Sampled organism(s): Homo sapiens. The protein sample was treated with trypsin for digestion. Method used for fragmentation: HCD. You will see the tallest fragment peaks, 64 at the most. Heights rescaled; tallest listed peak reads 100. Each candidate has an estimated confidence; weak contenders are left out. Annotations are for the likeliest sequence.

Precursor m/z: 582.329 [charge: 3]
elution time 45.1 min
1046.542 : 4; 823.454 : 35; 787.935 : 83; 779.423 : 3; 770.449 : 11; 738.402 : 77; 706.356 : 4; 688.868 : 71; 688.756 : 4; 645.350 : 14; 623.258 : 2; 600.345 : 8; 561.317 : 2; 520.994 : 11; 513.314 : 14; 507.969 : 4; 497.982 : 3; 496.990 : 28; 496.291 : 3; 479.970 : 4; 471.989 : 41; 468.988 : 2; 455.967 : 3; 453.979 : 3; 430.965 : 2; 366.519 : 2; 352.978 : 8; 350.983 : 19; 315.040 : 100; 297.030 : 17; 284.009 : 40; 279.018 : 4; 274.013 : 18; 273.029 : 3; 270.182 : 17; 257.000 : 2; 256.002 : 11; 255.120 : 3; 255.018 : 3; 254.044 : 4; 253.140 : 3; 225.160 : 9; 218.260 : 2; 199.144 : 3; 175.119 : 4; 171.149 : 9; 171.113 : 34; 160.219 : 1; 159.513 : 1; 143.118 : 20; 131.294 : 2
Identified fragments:
  175.119 y1
  513.314 y4
  600.345 y5
  770.449 y7
  645.350 y11^2+
  688.868 y12^2+
  738.402 y13^2+
  787.935 y14^2+
  823.454 y15^2+
  171.113 b2
  270.182 b3
  496.291 y4-NH3
  779.423 y14-NH3^2+
  143.118 a2
  171.149 internal VV-CO
  199.144 internal VV
Best hit: VAVVSSRFEGLSPLQR
Estimated confidence: 0.99
Modified residues: none
Bond coverage: 9 of 15
Protein: BolA-like protein 1 (BOLA1, Q9Y3E2)
Protein positions: 70-85
Organism: Homo sapiens
Observed mass: 1743.965 Da